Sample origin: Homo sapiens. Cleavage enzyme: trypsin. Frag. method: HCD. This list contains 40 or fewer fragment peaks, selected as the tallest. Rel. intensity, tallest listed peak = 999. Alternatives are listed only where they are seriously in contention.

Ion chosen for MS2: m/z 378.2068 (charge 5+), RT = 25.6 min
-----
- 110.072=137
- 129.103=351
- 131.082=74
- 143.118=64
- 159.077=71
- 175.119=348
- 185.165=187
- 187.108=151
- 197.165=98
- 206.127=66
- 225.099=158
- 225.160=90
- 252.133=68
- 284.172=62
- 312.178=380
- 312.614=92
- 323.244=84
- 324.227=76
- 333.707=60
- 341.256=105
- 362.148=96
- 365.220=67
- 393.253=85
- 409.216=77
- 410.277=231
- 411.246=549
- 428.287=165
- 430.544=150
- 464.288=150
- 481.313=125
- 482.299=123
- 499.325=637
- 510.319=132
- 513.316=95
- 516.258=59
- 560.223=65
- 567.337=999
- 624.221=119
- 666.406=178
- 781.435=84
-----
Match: KLVSAVSHM[Oxidation]HDVGVVHR
P(correct): 99%
Chemical formula: C81H135N27O23S | Calculated mass: 1885.9945 Da | Matched intensity: 77% | Cleavages seen: 11 of 16 | Observed mass: 1885.998 Da
Fragment ions: [(110.072, "imm(H)"), (131.082, "int(SA-CO)"), (159.077, "int(SA)"), (175.119, "y1"), (187.108, "int(VS)"), (206.127, "y3++"), (225.099, "int(SH)"), (225.160, "b2-NH3"), (284.172, "y5++"), (312.178, "y2"), (323.244, "b3-H2O"), (324.227, "b3-NH3"), (333.707, "y6++"), (341.256, "b3"), (410.277, "b4-H2O"), (411.246, "y3"), (428.287, "b4"), (430.544, "y11+++"), (481.313, "b5-H2O"), (482.299, "b5-NH3"), (499.325, "b5"), (510.319, "y4"), (516.258, "y14+++"), (567.337, "y5"), (666.406, "y6"), (781.435, "y7")]